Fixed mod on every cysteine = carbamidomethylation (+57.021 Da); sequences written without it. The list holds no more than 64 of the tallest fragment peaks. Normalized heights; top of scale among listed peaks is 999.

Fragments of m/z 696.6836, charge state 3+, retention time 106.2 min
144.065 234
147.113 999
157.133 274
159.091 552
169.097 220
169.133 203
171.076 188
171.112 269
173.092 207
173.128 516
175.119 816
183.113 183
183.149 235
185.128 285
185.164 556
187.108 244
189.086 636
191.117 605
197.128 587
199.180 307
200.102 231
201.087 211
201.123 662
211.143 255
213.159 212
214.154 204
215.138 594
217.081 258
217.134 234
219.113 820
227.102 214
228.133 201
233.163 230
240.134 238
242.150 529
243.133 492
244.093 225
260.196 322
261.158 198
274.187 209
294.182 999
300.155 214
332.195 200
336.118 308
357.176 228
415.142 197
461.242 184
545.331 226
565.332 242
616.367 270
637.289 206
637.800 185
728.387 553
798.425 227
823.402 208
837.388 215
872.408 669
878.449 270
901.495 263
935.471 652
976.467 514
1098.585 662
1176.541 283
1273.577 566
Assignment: AFLELQLPSDDMYTAFVK [high, 98%]
PTMs: none
Error: +0.2 ppm
Explained intensity: 27%
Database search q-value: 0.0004
Protein match: Tr-type G domain-containing protein (PANT1444_LOCUS1157, A0A7S0E0A0)
Residues whose order the peaks leave open: A1-F2, L5-L7, S9-M12, T14-A15, F16-V17
Peak annotations: 147.11 y1; 219.11 b2; 935.47 y16^2; 191.12 a2; 197.13 y3^2; 1273.58 y11; 728.39 y6; 1176.54 y10; 565.33 y5; 798.43 b7-NH3; 637.29 y11^2; 332.20 b3; 415.14 int. PSDD; 461.24 b4

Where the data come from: Species sampled: Phaeocystis antarctica. The protease used was trypsin. The mass spectrometer used for acquisition was Q Exactive.